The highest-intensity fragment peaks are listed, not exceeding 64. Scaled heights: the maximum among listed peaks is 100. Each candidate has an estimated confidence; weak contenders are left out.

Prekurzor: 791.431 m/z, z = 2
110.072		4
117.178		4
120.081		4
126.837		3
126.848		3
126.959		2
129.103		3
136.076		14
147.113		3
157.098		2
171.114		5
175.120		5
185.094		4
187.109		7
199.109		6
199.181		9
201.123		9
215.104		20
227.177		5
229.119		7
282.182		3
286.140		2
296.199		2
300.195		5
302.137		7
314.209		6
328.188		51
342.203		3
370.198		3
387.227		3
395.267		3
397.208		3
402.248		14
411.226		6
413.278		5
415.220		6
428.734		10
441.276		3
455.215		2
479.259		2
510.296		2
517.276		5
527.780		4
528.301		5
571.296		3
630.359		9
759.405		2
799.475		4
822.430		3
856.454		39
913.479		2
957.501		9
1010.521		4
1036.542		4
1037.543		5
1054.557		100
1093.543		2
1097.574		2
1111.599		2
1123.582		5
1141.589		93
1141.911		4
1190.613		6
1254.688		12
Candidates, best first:
#1 VDLISPTPELDLNR (confidence 0.99)
Chemical formula: C69H116N18O24
Backbone bonds with an ion: 11 of 13
Taxon: Saccharomyces cerevisiae
Measured neutral mass: 1580.847 Da
Residues whose order the peaks leave open: V1-D2, L12-N13
Peak assignments:
int(SP-CO) 157.10
int(PT-CO) 171.11
y1 175.12
int(SP) 185.09
a2 187.11
int(PT) 199.11
int(LI-CO) 199.18
int(IS) 201.12
b2 215.10
int(LI) 227.18
int(DL) 229.12
int(SPT) 286.14
int(LIS-H2O) 296.20
a3 300.20
int(LIS) 314.21
b3 328.19
int(DLI) 342.20
y3 402.25
a4 413.28
y7(2+) 428.73
b4 441.28
int(PELD) 455.22
y8(2+) 479.26
b5-H2O 510.30
y4 517.28
y9(2+) 527.78
b5 528.30
y10(2+) 571.30
y5 630.36
y6 759.41
y7 856.45
y8 957.50
y9-H2O 1036.54
y9-NH3 1037.54
y9 1054.56
y10-H2O 1123.58
y10 1141.59
y11 1254.69

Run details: The sample was prepared from Saccharomyces cerevisiae. Conditions of this sample: material: mitochondria; genotype: wild type; method: Orbitrap Exploris 480, DDA positive mode. Protease used: trypsin. Peptide fragmentation: HCD.